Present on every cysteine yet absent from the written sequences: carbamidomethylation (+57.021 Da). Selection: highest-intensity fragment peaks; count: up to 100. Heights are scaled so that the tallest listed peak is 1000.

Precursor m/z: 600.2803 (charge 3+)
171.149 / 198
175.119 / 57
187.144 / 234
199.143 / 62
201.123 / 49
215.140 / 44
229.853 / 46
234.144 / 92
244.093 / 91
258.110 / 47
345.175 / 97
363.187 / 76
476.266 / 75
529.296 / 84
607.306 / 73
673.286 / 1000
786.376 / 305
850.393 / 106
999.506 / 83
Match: TREGNDLYNEMIESK (0.99)
Monoisotopic mass: 1797.8203 Da
Explained intensity: 68%
Bond coverage: 7 of 14
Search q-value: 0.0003
Precursor neutral mass: 1797.819 Da
Residues whose order the peaks leave open: T1-D6, N9-E10, S14-K15
Ions assigned:
y2: 234.144
NE internal: 244.093
y3-H2O: 345.175
y3: 363.187
y4: 476.266
y5: 607.306
b6: 673.286
b7: 786.376
y7: 850.393

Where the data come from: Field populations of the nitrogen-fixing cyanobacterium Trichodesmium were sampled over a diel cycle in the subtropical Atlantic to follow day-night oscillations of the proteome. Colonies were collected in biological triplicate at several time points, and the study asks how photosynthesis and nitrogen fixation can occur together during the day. Hand-picked colonies rinsed in filtered seawater, collected on 0.2 µm filters and flash frozen; SDS protein extraction, tube-gel trypsin digestion; 4 h C18 nanoLC gradient on a Q Exactive HF, MS1 m/z 380-1280, data-dependent acquisition. Proteins were cut into peptides with trypsin. The mass spectrometer was Q Exactive HF.